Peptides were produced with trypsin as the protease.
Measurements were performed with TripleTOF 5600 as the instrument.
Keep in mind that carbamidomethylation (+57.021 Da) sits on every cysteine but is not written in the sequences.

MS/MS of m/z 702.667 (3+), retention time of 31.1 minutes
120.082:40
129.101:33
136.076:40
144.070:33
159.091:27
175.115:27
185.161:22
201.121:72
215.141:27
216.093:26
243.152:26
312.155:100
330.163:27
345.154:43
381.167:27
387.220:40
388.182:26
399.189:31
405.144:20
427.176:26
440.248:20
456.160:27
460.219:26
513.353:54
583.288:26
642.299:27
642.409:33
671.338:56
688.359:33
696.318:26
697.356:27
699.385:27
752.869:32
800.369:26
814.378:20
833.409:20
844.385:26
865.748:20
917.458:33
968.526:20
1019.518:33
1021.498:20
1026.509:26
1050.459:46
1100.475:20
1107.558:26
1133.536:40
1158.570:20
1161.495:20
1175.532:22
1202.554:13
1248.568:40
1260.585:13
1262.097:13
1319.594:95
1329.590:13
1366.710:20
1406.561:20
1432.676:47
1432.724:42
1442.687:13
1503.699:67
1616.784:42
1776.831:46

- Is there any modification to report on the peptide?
  The answer is no.

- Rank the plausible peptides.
  DTICIALADDTCDEPKIR 0.99

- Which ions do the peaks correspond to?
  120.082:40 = unassigned
129.101:33 = unassigned
136.076:40 = unassigned
144.070:33 = unassigned
159.091:27 = unassigned
175.115:27 = unassigned
185.161:22 = unassigned
201.121:72 = unassigned
215.141:27 = unassigned
216.093:26 = unassigned
243.152:26 = unassigned
312.155:100 = b3-H2O
330.163:27 = b3
345.154:43 = unassigned
381.167:27 = unassigned
387.220:40 = unassigned
388.182:26 = unassigned
399.189:31 = unassigned
405.144:20 = unassigned
427.176:26 = unassigned
440.248:20 = unassigned
456.160:27 = unassigned
460.219:26 = unassigned
513.353:54 = y4
583.288:26 = unassigned
642.299:27 = unassigned
642.409:33 = unassigned
671.338:56 = unassigned
688.359:33 = unassigned
696.318:26 = unassigned
697.356:27 = unassigned
699.385:27 = unassigned
752.869:32 = unassigned
800.369:26 = unassigned
814.378:20 = unassigned
833.409:20 = unassigned
844.385:26 = unassigned
865.748:20 = unassigned
917.458:33 = y7
968.526:20 = unassigned
1019.518:33 = unassigned
1021.498:20 = unassigned
1026.509:26 = unassigned
1050.459:46 = unassigned
1100.475:20 = unassigned
1107.558:26 = unassigned
1133.536:40 = y9
1158.570:20 = unassigned
1161.495:20 = unassigned
1175.532:22 = unassigned
1202.554:13 = unassigned
1248.568:40 = y10
1260.585:13 = unassigned
1262.097:13 = unassigned
1319.594:95 = y11
1329.590:13 = unassigned
1366.710:20 = unassigned
1406.561:20 = unassigned
1432.676:47 = y12
1432.724:42 = unassigned
1442.687:13 = unassigned
1503.699:67 = y13
1616.784:42 = y14
1776.831:46 = y15

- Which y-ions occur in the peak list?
  y4, y7, y9, y10, y11, y12, y13, y14 and y15.

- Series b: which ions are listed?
  b3.

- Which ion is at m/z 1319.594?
  What appears at m/z 1319.594 is y11, namely the last 11 residues (ADDTCDEPKIR), charge 1+.

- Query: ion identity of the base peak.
  Peak at m/z 312.155, assigned b3-H2O: the first 3 residues (DTI), charge 1+ after loss of water.